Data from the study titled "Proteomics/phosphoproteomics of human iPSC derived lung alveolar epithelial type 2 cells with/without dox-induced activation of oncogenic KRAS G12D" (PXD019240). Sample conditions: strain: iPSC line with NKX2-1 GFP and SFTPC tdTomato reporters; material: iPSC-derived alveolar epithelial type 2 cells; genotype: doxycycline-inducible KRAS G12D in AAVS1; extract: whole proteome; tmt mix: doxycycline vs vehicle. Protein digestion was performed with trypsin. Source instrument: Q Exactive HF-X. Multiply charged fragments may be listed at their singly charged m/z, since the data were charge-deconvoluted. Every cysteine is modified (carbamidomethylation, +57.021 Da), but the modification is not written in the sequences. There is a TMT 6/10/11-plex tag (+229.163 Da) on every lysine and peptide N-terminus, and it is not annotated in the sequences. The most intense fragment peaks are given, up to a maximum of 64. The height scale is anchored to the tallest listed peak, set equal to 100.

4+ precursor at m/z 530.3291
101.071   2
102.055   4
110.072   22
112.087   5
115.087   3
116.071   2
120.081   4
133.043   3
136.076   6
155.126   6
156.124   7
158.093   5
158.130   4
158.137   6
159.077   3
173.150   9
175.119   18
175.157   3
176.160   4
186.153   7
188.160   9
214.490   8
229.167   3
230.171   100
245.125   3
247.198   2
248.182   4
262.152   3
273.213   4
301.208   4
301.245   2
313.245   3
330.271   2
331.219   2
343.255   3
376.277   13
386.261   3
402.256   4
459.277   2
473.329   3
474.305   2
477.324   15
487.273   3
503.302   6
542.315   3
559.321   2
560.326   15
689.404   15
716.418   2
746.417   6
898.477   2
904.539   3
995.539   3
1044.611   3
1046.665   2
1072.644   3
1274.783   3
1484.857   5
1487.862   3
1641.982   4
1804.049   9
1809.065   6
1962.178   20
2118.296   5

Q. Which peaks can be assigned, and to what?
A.
y1 +K 376.277
y2 +T 477.324
y4 +PD 689.404
y5 +K 1046.665
y7 +VE 1274.783
b1 +A 301.208
b3 +GE 487.273
b6 +KVE 1072.644
b9 +KPD 1641.982
a1 273.213
a3 459.277
precursor 2118.296
immonium E 102.055
cleaved tag 230.171

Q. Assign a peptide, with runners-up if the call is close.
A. AGEKVEKPDTK - secure

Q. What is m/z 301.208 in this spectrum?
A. m/z 301.208, ion b1, the first residue (A), charge 1+.

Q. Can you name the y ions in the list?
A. y1, y2, y4, y5 and y7.